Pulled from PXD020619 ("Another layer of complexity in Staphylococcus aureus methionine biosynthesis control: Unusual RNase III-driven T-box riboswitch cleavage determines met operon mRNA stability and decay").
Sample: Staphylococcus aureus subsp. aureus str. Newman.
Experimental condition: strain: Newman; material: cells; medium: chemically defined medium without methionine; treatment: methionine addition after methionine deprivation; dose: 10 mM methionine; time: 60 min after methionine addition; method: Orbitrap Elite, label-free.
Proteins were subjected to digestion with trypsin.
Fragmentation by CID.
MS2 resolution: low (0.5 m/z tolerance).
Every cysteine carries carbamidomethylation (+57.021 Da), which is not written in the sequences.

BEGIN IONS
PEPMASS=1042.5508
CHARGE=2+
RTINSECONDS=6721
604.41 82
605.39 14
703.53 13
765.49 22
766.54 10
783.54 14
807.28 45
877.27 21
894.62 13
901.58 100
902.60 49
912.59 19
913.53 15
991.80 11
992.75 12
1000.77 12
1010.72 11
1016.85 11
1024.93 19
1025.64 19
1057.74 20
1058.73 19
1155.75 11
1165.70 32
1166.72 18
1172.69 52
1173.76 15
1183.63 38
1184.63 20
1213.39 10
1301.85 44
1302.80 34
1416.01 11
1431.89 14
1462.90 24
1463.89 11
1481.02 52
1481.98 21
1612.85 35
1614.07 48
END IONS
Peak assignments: y5 604.41 | y6 +V 703.53 | y8 +PT 901.58 | y9 +V 1000.77 | y10 +G 1057.74 | y11 +N(deam) 1172.69 | y12 +E 1301.85 | y15 +PTI 1612.85 | y15²⁺ 807.28 | b8 783.54 | b9 +E 912.59 | b12 +N(deam)GV 1183.63 | b15 +PTV 1481.02 | y17-H2O²⁺ 877.27 | b8-H2O 765.49 | b9-H2O 894.62 | b12-H2O 1165.70 | b15-H2O 1462.90 | y11-NH3 or a12 1155.75 | y5 M+1 605.39 | b8-H2O M+1 766.54 | y8 M+1 902.60 | b12-H2O M+1 1166.72 | y11 M+1 1173.76 | b12 M+1 1184.63 | y12 M+1 1302.80 | b15-H2O M+1 1463.89 | b15 M+1 1481.98
First choice: AIEGTPTIEN(deam)GVPTVPNVFK, 0.90
Elemental formula: C94H150N22O31; Mass error: +1.6 ppm; Intensity explained: 81%; Protein match: Capsular polysaccharide synthesis enzyme CapF (capF, A0A0H3KDF0); Taxon: Staphylococcus aureus; Precursor neutral mass: 2083.087 Da; Order not fixed by the main ion series: A1-T5, P6-I8, P13-T14, P16-K20